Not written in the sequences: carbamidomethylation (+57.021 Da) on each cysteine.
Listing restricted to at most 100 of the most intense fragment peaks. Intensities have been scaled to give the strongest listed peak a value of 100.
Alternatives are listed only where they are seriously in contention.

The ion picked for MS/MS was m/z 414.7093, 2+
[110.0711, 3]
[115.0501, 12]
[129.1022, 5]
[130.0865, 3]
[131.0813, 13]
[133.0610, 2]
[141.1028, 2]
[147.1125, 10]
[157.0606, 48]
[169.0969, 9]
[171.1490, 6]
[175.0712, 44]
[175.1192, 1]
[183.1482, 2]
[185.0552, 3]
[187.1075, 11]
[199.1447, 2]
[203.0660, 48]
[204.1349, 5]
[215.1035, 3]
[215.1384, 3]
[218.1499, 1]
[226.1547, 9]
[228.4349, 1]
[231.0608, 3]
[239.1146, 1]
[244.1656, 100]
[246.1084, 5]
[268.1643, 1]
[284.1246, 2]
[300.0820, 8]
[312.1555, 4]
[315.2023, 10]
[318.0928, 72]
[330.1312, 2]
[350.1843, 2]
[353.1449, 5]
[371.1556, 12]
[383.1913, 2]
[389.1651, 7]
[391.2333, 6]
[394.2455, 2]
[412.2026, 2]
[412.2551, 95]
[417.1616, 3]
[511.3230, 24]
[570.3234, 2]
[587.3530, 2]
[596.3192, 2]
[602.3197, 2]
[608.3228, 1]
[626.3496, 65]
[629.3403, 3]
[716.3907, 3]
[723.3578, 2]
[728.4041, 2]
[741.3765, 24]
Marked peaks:
m/z 129.1022: y1-H2O
m/z 130.0865: y1-NH3
m/z 141.1028: internal PA-CO
m/z 147.1125: y1
m/z 169.0969: internal PA
m/z 175.0712: a2
m/z 185.0552: b2-H2O
m/z 187.1075: internal DV-CO
m/z 203.0660: b2
m/z 215.1035: internal DV
m/z 226.1547: y2-H2O
m/z 231.0608: internal DD
m/z 244.1656: y2
m/z 268.1643: internal VPA
m/z 300.0820: b3-H2O
m/z 312.1555: internal DVP
m/z 315.2023: y3
m/z 318.0928: b3
m/z 330.1312: internal DDV
m/z 383.1913: internal DVPA
m/z 389.1651: a4
m/z 394.2455: y4-H2O
m/z 412.2551: y4
m/z 417.1616: b4
m/z 511.3230: y5
m/z 626.3496: y6
m/z 741.3765: y7
Sequences that fit:
1. SDDVPAPK [confident]
Modifications: none
Share of listed intensity explained: 79%
Protein: Fibronectin (Fn1, P04937)
Residues: 903-910
Taxon: Rattus norvegicus
Neutral mass: 827.404 Da
Residues whose order the peaks leave open: none

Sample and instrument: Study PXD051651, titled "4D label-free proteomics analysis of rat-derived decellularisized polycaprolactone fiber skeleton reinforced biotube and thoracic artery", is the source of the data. The sample under study is from Rattus norvegicus. The study profiles the proteins in two decellularized rat-derived scaffolds to judge their capacity to induce vascular regeneration as vascular grafts. It compares a decellularized polycaprolactone fiber skeleton reinforced biotube with decellularized thoracic artery using label-free proteomics. Protein digestion was performed with trypsin. The mass spectrometer used was Orbitrap Fusion, with HCD as the fragmentation method.